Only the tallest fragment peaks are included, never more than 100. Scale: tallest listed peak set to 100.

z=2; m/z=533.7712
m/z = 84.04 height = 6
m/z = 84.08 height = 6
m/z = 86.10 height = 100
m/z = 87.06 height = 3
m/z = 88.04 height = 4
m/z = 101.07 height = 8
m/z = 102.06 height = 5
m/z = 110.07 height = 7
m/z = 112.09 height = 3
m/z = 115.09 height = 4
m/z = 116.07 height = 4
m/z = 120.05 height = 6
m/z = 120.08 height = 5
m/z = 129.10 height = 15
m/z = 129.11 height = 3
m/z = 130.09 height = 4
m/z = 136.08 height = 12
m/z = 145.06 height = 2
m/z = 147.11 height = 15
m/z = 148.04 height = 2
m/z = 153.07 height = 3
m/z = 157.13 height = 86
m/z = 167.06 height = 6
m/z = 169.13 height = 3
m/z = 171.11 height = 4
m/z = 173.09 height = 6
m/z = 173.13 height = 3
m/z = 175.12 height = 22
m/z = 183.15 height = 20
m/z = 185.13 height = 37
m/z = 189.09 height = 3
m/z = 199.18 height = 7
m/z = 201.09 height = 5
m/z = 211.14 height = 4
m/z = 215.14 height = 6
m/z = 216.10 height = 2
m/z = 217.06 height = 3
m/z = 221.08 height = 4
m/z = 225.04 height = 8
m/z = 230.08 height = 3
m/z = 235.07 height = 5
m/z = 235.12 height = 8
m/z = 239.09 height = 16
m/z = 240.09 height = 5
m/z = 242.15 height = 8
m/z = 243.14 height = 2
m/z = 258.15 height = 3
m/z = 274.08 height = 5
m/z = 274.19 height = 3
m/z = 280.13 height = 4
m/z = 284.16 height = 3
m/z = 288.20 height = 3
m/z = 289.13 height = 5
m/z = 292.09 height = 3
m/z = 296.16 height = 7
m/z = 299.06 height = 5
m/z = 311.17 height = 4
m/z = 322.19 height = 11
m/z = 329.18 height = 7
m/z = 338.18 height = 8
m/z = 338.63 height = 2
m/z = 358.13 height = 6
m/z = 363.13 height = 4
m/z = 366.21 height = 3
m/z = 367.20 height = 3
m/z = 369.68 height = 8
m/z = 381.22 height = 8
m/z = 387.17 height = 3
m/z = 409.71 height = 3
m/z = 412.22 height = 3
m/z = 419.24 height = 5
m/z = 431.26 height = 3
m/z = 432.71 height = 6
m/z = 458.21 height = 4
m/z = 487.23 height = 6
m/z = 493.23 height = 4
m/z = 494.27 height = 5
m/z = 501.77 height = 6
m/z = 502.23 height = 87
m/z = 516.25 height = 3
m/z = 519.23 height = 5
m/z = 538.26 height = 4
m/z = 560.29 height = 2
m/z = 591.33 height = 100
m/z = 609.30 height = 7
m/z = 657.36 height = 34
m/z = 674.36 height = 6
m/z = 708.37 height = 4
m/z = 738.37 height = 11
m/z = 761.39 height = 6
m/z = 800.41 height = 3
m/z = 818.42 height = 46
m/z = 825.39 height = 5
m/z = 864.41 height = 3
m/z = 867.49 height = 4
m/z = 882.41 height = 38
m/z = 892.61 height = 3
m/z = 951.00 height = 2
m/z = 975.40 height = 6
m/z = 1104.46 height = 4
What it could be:
* ALGSM[Oxidation]PGVYR	very strong
Calculated monoisotopic mass: 1065.5277 Da
Precursor error: +0.1 ppm
Share of listed intensity explained: 55%
Bonds covered: 7 of 9
Marked peaks: 86.10 imm(L/I); 112.09 imm(R-NH3); 136.08 imm(Y); 145.06 int(GS); 157.13 a2; 171.11 int(LG); 175.12 y1; 185.13 b2; 217.06 int(SM[Oxidation]-H2O); 235.07 int(SM[Oxidation]); 242.15 b3; 258.15 int(LGS); 274.08 int(GSM[Oxidation]-H2O); 292.09 int(GSM[Oxidation]); 296.16 y5^2; 311.17 b4-H2O; 329.18 b4; 338.18 y2; 369.68 y6^2; 412.22 b5-CH4SO; 432.71 y8-H2O^2; 458.21 b5-H2O; 494.27 y4; 501.77 precursor-CH4SO^2; 591.33 y5; 738.37 y6; 761.39 y7-CH4SO; 818.42 y8-CH4SO; 825.39 y7; 864.41 y8-H2O; 882.41 y8

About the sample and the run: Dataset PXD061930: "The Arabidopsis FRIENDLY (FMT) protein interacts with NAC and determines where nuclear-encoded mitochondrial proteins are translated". The sample was obtained from Arabidopsis thaliana. Experimental condition: material: seedlings; time: 8 days growth, 6 h biotin labelling; medium: liquid medium; extract: streptavidin-purified biotinylated proteins, on-bead trypsin digest. Digestion enzyme: trypsin. Mass spectrometer: Q Exactive Plus.